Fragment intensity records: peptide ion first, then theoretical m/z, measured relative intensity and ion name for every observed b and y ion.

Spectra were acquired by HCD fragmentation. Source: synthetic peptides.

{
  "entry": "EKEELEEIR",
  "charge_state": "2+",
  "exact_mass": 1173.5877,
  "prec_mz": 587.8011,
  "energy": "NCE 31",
  "mass": [175.119, 258.145, 288.203, 387.187, 417.246, 516.230, 523.280, 546.288, 629.314, 659.372, 758.357, 788.415, 887.399, 917.457, 1045.552],
  "ab": [16, 6, 28, 10, 15, 2, 21, 32, 3, 38, 1, 51, 2, 100, 1],
  "label": ["y1", "b2", "y2", "b3", "y3", "b4", "y8^2", "y4", "b5", "y5", "b6", "y6", "b7", "y7", "y8"]
}

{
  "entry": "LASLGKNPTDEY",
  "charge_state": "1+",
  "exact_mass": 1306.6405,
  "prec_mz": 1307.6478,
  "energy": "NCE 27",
  "mass": [185.128, 272.160, 385.245, 426.151, 442.266, 527.198, 570.361, 624.251, 684.404, 738.294, 781.457, 866.389, 882.504, 923.411, 997.531, 1036.495, 1123.527, 1126.574, 1194.564],
  "ab": [1, 6, 5, 1, 9, 1, 29, 20, 100, 15, 4, 7, 7, 18, 24, 7, 14, 21, 2],
  "label": ["b2", "b3", "b4", "y3", "b5", "y4", "b6", "y5", "b7", "y6", "b8", "y7", "b9", "y8", "b10", "y9", "y10", "b11", "y11"]
}

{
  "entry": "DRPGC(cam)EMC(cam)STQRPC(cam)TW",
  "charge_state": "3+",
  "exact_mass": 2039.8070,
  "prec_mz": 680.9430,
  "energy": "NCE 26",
  "mass": [205.097, 272.135, 306.145, 358.145, 423.665, 503.681, 563.228, 715.283, 719.329, 739.800, 846.323, 847.388, 868.342, 918.866, 948.436, 1035.468, 1195.498],
  "ab": [84, 17, 29, 21, 17, 24, 30, 40, 24, 100, 33, 33, 31, 61, 25, 28, 16],
  "label": ["y1", "b2", "y2", "b6^2", "b7^2", "b8^2", "y4", "b6", "y5", "b12^2", "b7", "y6", "b14^2", "b15^2", "y7", "y8", "y9"]
}

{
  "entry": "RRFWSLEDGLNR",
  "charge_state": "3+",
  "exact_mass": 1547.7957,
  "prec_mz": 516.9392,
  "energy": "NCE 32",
  "mass": [157.108, 175.119, 230.643, 289.162, 323.682, 367.198, 402.246, 423.740, 459.267, 460.278, 488.262, 545.270, 545.775, 574.286, 574.294, 630.828, 687.849, 696.855, 703.337, 816.421, 903.453, 1089.532, 1090.543, 1236.601],
  "ab": [7, 32, 3, 8, 3, 8, 3, 4, 83, 17, 17, 2, 100, 82, 82, 21, 28, 15, 48, 12, 9, 3, 3, 3],
  "label": ["b2^2", "y1", "b3^2", "y2", "b4^2", "b5^2", "y3", "b6^2", "y4", "b3", "b7^2", "y9^2", "b8^2", "b9^2", "y5", "b10^2", "b11^2", "y11^2", "y6", "y7", "y8", "y9", "b8", "y10"]
}

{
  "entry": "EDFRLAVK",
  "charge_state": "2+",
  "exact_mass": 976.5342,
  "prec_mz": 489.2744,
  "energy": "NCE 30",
  "mass": [147.113, 246.181, 317.218, 367.240, 424.753, 548.246, 661.330, 732.367, 831.436, 848.499],
  "ab": [98, 26, 5, 100, 13, 5, 6, 58, 82, 5],
  "label": ["y1", "y2", "y3", "y6^2", "y7^2", "b4", "b5", "b6", "b7", "y7"]
}